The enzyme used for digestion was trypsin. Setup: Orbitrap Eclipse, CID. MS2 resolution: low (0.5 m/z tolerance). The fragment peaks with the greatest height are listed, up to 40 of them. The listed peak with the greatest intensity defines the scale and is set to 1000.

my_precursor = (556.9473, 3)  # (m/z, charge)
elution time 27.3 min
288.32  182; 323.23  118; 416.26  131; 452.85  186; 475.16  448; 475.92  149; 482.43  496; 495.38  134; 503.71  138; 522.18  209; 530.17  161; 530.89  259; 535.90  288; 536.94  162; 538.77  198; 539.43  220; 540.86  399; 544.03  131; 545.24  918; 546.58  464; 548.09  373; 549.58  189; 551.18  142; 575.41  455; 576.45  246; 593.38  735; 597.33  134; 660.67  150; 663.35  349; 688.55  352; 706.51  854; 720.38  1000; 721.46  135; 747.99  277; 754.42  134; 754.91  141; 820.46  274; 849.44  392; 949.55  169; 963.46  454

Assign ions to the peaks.
y_5+ 663.35, y_6+ +G 720.38, y_7+ +E 849.44, y_8+ +N 963.46, y_8++ 482.43, b_3+ +[TMTpro]-NSS 593.38, b_4+ +I 706.51, b_5+ +N 820.46, b_6+ +E 949.55, b_7++ +G 503.71, b_11++ 747.99, y_7-H2O++ 416.26, y_3+ or b_6++ 475.16, precursor-H2O+++ 551.18, y_6+ 13C 721.46

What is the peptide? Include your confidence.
{"[TMTpro]-NSSINEGSTYHR": 0.99}

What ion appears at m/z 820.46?
Assignment for m/z 820.46: b_5+, i.e. the first 5 residues (NSSIN), charge 1+.

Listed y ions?
y5, y6, y7 and y8.

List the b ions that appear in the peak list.
b3, b4, b5, b6, b7 and b11.

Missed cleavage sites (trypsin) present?
No missed cleavages.